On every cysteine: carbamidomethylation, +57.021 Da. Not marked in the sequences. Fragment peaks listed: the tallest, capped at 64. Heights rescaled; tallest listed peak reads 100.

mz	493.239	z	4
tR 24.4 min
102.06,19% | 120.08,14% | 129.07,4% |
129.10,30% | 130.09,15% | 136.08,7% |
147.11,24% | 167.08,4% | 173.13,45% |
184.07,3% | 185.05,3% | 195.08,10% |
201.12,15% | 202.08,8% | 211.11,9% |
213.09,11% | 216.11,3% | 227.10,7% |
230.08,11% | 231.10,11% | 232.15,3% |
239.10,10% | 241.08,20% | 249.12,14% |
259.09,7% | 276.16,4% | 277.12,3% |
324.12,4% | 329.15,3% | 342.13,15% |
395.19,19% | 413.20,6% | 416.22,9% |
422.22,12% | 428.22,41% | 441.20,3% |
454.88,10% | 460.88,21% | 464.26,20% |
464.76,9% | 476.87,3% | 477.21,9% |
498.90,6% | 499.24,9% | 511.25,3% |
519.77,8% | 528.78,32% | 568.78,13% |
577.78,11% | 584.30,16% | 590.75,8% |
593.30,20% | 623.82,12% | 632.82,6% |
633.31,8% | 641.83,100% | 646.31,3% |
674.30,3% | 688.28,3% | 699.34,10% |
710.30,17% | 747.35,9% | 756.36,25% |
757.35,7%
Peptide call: EETVNDPEEAGHRSGSKK
P(correct): 90%
Other contenders: none
Monoisotopic mass: 1968.9137 Da | Matched intensity: 66% | Protein: Nucleolar protein 56 (NOP56, O00567) | Position in protein: 541-558 | Taxon: Homo sapiens | Order not shown by the fragments: T3-V4, A10-K17
Ions assigned:
| m/z | ion |
|---|---|
| 147.11 | y1 +K |
| 464.26 | y9^2 |
| 528.78 | y10^2 +E |
| 593.30 | y11^2 +E |
| 641.83 | y12^2 +P |
| 428.22 | y12^3 |
| 699.34 | y13^2 +D |
| 756.36 | y14^2 +N |
| 259.09 | b2 +EE |
| 688.28 | b6 |
| 129.10 | y1-18 |
| 130.09 | y1-17 |
| 519.77 | y10-18^2 |
| 584.30 | y11-18^2 |
| 632.82 | y12-18^2 |
| 633.31 | y12-17^2 |
| 747.35 | y14-18^2 |
| 241.08 | b2-18 |
| 342.13 | b3-18 |
| 441.20 | b4-18 |
| 102.06 | a1 |
| 231.10 | a2 |
| 129.07 | int AG |
| 173.13 | int TV-28 |
| 201.12 | int TV |
| 202.08 | int ND-28 |
| 213.09 | int DP |
| 227.10 | int PE |
| 230.08 | int ND |
| 329.15 | int VND |

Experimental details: The sample analysed here came from Homo sapiens. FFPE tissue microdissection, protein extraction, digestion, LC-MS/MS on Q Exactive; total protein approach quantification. Conditions of this sample: material: colorectal tissue, microdissected cells (FFPE); clinical group: cancer. Protease used: trypsin. Which fragmentation method? HCD.